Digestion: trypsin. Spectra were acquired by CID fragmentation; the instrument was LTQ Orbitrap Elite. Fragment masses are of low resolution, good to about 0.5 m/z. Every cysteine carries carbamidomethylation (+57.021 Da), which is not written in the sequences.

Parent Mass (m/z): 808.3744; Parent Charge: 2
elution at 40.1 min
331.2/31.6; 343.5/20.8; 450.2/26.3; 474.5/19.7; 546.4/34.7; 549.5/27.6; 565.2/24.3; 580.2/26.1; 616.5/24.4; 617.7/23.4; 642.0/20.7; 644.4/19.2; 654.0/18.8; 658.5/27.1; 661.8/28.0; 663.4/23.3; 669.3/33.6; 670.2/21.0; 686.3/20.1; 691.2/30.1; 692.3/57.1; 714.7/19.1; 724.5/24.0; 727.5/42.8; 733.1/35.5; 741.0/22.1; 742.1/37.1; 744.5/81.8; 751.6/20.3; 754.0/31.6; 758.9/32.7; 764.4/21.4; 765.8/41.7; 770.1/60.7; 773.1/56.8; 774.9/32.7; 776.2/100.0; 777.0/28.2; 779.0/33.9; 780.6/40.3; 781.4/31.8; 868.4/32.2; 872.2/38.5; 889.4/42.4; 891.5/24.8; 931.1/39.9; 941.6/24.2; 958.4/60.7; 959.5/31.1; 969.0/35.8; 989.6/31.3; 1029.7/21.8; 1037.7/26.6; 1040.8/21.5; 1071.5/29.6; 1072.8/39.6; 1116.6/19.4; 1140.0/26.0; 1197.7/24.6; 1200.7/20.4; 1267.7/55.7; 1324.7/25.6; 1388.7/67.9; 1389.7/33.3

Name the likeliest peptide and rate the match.
VQSTELCAGHLAGGTD
Est. probability: 99%

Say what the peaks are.
y(8) = 727.5, y(10) = 958.4, y(11) = 1071.5, y(12) = 1200.7, y(14) = 1388.7, y(15)++ = 758.9, b(6) = 658.5, b(8) = 889.4, b(12) = 1267.7, b(13) = 1324.7, b(15)++ = 742.1, y(10) iso1 = 959.5, y(14) iso1 = 1389.7